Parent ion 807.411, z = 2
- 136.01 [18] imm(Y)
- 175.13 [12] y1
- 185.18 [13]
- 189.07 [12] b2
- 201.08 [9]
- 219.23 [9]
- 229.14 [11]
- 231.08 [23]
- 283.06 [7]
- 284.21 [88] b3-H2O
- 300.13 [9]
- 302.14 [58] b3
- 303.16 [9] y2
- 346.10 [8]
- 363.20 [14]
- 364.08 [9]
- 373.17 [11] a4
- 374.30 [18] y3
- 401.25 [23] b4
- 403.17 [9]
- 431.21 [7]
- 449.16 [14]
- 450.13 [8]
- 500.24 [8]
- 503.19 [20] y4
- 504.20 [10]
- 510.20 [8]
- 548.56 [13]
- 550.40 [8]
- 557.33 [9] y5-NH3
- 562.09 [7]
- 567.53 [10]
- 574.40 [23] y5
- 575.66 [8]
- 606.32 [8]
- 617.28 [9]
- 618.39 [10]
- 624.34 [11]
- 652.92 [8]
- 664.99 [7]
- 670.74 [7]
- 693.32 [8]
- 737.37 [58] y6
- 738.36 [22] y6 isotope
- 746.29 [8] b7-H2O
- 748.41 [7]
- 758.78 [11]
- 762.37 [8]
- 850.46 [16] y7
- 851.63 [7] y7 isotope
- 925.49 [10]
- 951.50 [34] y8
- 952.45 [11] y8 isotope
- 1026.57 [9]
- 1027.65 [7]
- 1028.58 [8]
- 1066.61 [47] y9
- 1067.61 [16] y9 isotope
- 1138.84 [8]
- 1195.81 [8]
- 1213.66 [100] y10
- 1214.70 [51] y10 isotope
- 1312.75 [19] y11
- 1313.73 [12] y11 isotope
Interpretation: STLVFDTIYAEAQR (0.99)
Mods: none
Molecular formula: C72H112N18O24
Backbone bonds with an ion: 12 of 13
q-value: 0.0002
Protein's organism: Ruminiclostridium cellulolyticum

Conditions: The protease used was trypsin. The instrument in this experiment was LTQ Orbitrap Elite; ions were fragmented by HCD. Expect fragment mass errors of up to 0.5 m/z.